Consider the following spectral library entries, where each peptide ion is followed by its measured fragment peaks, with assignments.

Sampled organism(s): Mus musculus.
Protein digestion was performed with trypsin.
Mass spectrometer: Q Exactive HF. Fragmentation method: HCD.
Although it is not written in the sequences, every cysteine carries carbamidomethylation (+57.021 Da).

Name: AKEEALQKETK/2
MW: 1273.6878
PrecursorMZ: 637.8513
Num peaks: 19
101.698 9
107.589 15
108.223 10
129.103 100 y(1)-H2O
147.114 12 y(1)
200.140 28 b(2)
212.919 19
248.161 20 y(2)
303.961 12
329.184 11 b(3)
419.161 10
520.726 25
584.774 30
628.846 15 p-H2O++
633.357 17 y(5)
800.424 11
817.478 22 y(7)
946.515 18 y(8)
1075.569 39 y(9)
Confidence in the match: near certain

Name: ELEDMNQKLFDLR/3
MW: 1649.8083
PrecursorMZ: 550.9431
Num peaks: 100
120.081 60 imm. F
129.066 6
129.102 25
130.086 3
136.075 9
141.065 4
162.091 5
171.076 3
173.128 14
175.119 20 y(1)
185.165 6
197.128 48
199.071 4
199.180 3
201.123 6
202.082 3
207.113 15
212.554 3
213.160 4
215.139 26 a(2)
219.079 3
225.123 12 b(2)-H2O
227.066 4 internal-ED-H2O
235.108 4
239.150 3
240.134 4
243.109 6 internal-NQ
243.134 5 b(2)
245.077 8 internal-ED
251.121 10
255.108 3
271.176 3 y(2)-NH3
273.119 5
279.115 4
288.165 3
288.203 100 y(2)
303.213 18
337.152 4
342.139 4
354.171 4
357.123 3
360.149 3
374.148 3 internal-MNQ
386.204 3 y(3)-NH3
396.243 3 y(6)++
403.229 10 y(3)
427.127 3
451.264 4 y(7)-H2O++
463.592 2
469.192 8 b(4)-H2O
473.230 3
489.176 3 internal-DMNQ
500.271 2
504.281 3 internal-KLFD
508.779 3 y(8)-NH3++
517.294 8 y(8)++
542.299 7
574.296 5 y(9)-NH3++
574.808 3
582.811 8 y(9)++
606.341 3
615.320 2
640.326 10 y(10)++
648.327 3
663.382 31 y(5)
689.351 2
694.385 4
695.844 6 y(11)-H2O++
696.348 6 y(11)-H2O++ 13C
704.851 8 y(11)++
705.845 3
707.381 3
708.357 5
720.394 4
724.431 3
730.362 3
746.384 4
757.427 4
791.476 17 y(6)
805.441 3
821.431 5
841.388 3
857.447 3
858.449 4
877.425 4
898.469 3
902.503 3 y(7)-NH3
914.476 14
915.472 19
919.532 5 y(7)
992.447 5
1016.551 3 y(8)-NH3
1027.557 11
1028.562 19
1033.578 5 y(8)
1099.498 4
1103.487 4
1104.475 3
1121.498 6
1141.643 3
Confidence in the match: near certain